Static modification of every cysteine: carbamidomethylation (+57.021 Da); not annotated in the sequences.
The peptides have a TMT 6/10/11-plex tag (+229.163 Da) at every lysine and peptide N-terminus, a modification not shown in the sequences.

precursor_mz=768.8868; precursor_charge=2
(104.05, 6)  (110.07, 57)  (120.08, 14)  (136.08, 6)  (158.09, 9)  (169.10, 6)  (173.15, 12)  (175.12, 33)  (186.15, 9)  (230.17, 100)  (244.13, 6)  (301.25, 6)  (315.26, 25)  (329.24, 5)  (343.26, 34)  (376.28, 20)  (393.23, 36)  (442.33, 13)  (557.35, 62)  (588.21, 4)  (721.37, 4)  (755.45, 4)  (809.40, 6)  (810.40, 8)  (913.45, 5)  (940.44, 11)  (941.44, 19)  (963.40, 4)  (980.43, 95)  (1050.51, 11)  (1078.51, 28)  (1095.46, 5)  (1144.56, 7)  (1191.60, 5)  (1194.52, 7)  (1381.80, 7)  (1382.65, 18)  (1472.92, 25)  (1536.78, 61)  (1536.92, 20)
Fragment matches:
175.12  y1
393.23  y3
980.43  y9
1095.46  y10
1194.52  y11
343.26  b1
442.33  b2
557.35  b3
755.45  b5
1144.56  b9
158.09  y1-17
963.40  y9-17
315.26  a1
1536.78  prec
588.21  internal PTGCGD
120.08  imm F
230.17  cleaved tag
Top candidate: IVDPTGCGDAFR (confidence 0.99)
Calculated monoisotopic mass: 1535.7605 Da; Matched intensity: 63%; Bond coverage: 6 of 11; Source protein: Carbohydrate kinase family protein (H16_A3176, Q0K6X0); Stretches of unproven order: P4-T5, G6-D9, A10-F11

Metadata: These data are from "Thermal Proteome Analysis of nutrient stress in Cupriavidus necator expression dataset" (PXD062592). The sample was prepared from Cupriavidus necator H16. Sample details: strain: H16; material: cells. Proteins were digested with trypsin. The peptides were measured on Q Exactive. Note that fragments of known charge are reported as if singly charged.